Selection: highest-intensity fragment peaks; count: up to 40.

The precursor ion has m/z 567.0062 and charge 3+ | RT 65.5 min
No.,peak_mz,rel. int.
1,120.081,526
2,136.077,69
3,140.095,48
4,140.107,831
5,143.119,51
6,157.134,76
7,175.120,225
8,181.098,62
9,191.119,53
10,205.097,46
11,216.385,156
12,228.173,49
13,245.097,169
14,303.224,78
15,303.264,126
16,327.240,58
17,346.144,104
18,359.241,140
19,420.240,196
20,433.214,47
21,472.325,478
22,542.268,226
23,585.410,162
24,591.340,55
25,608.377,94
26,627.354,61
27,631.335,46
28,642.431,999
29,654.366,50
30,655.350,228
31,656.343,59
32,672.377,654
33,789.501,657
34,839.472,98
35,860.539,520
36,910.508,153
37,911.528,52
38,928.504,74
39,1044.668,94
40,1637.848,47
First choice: M(ox)PTPVIK(prop)AFGILK(prop)R
Certainty: fairly high, 90%
Chemical formula: C80H135N19O19S
Theoretical neutral mass: 1697.9902 Da
Mass error: +3.8 ppm
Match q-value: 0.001
Protein: Fumarate hydratase, mitochondrial (FH, P07954)
Organism: Homo sapiens
Order not fixed by the main ion series: M1-P2, P4-V5
Annotation:
175.120	y_1
359.241	y_2
472.325	y_3
585.410	y_4
642.431	y_5
789.501	y_6
860.539	y_7
1044.668	y_8
245.097	b_2
346.144	b_3
542.268	b_5
655.350	b_6
839.472	b_7
420.240	b_7++
910.508	b_8
181.098	b_2-CH4SO
627.354	a_6
205.097	int. FG
120.081	F immonium

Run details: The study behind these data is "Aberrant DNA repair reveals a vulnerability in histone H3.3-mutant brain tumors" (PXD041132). Organism of origin: Homo sapiens. Sample details: strain: U2OS; material: cells (histone gel bands from total extract). The enzyme used for digestion was trypsin. Instrument: Q Exactive HF; fragmentation: HCD.